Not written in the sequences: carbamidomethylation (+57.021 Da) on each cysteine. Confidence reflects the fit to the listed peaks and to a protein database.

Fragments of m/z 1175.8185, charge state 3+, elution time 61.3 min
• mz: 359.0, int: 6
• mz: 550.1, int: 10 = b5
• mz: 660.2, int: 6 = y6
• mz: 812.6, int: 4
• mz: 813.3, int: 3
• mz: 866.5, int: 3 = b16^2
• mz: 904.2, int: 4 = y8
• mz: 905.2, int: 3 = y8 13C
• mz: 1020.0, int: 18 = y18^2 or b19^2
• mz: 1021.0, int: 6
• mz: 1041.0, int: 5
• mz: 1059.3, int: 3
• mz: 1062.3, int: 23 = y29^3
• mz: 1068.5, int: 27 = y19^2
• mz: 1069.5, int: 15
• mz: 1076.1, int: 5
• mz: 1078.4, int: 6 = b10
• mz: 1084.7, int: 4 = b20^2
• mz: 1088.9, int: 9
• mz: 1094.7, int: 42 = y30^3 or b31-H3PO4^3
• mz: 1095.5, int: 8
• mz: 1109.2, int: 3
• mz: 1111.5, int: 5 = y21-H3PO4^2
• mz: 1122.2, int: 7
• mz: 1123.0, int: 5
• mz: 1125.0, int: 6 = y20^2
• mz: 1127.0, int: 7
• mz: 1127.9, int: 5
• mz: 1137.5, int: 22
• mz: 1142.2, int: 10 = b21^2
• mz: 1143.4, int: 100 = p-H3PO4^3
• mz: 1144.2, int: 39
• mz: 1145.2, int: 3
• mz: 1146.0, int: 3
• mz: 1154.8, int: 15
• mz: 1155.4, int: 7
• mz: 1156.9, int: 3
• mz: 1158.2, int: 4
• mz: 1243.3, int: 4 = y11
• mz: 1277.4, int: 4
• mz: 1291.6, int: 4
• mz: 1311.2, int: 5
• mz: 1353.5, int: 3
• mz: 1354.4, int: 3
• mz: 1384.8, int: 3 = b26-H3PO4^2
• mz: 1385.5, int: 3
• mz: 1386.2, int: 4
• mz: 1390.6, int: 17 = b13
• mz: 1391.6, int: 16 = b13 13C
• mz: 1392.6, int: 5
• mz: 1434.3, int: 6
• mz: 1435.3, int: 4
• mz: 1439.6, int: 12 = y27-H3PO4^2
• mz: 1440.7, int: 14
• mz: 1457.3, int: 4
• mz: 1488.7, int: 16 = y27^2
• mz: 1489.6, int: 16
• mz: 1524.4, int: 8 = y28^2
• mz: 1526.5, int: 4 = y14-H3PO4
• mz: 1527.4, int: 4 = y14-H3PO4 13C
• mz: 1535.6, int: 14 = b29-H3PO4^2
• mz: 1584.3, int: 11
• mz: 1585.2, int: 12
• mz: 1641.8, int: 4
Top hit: MLPHAPGVQM(+15.99)QAIPEDAVHEDS(+79.97)GDEDGEDPDK [90%]; MLPHAP(+15.99)GVQMQAIPEDAVHEDS(+79.97)GDEDGEDPDK [5%]
Positional isomers that this scan does not fully resolve.
Calculated mass: 3524.4385 Da
Backbone bonds with an ion: 11 of 31
Protein: Histone deacetylase 2 (Hdac2, P70288)
Position in protein: 373-404
Species: Mus musculus
Order not shown by the fragments: M1-P3, P6-M10, Q11-A12, P14-D16, A17-E20, S22-D24, E25-D26, G27-K32

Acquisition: The biological source of the sample is Mus musculus. Recorded for this sample: material: hippocampus; time: 9 months of age; extract: TiO2-enriched phosphopeptides. Peptides were generated by digestion with trypsin. Fragmentation by CID; spectra measured on LTQ Orbitrap Elite. Fragment m/z values are accurate only to about 0.5.